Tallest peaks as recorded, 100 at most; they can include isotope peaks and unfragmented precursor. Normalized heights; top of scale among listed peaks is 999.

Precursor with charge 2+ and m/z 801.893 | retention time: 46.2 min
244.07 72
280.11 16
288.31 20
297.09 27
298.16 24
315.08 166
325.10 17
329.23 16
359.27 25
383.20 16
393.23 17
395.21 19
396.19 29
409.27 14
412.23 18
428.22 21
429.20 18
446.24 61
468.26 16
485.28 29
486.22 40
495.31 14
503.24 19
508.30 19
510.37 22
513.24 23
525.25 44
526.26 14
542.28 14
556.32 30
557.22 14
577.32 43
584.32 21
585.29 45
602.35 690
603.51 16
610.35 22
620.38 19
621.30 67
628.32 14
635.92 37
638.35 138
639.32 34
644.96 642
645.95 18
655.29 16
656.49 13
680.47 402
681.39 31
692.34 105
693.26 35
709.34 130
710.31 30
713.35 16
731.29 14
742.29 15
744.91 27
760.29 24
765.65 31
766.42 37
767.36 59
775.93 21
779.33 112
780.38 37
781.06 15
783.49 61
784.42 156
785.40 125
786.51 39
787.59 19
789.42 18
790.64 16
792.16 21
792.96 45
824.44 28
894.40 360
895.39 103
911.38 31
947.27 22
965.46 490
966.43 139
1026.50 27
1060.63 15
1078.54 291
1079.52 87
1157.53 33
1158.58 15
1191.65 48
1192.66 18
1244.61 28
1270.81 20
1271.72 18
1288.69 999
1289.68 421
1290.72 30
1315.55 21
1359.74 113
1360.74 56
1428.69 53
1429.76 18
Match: NEAPILADSDMSAIR
Certainty: confident
Theoretical neutral mass: 1601.7719 Da
Protein match: Pyruvate kinase (CHLRE_02g147900v5, A0A2K3E3L1)
Species: Chlamydomonas reinhardtii
Residues whose order the peaks leave open: none
Marked peaks: b2+ 244.07 | b3-H2O+ 297.09 | b3+ 315.08 | y3+ 359.27 | y4-H2O+ 428.22 | y4+ 446.24 | b5+ 525.25 | b5+ isotope 526.26 | y5+ 577.32 | a6+ 610.35 | b6-NH3+ 621.30 | b6+ 638.35 | b6+ isotope 639.32 | y12++ 644.96 | y13++ 680.47 | y6+ 692.34 | y6+ isotope 693.26 | b7+ 709.34 | b7+ isotope 710.31 | y14++ 744.91 | y7+ 779.33 | y7+ isotope 780.38 | parent-H2O++ 792.96 | b8+ 824.44 | y8+ 894.40 | y8+ isotope 895.39 | b9+ 911.38 | y9+ 965.46 | y9+ isotope 966.43 | b10+ 1026.50 | y10+ 1078.54 | y10+ isotope 1079.52 | b11+ 1157.53 | b11+ isotope 1158.58 | y11+ 1191.65 | y11+ isotope 1192.66 | b12+ 1244.61 | y12+ 1288.69 | y12+ isotope 1289.68 | b13+ 1315.55 | y13+ 1359.74 | y13+ isotope 1360.74 | b14+ 1428.69 | b14+ isotope 1429.76

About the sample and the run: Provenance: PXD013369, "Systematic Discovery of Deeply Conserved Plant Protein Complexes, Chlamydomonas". Sample organism: Chlamydomonas reinhardtii. Conditions of this sample: run type: fraction series; material: whole cells; fraction: 50. Digest: trypsin. Method used for fragmentation: CID. Fragments were measured at unit resolution, so match them within 0.5 m/z.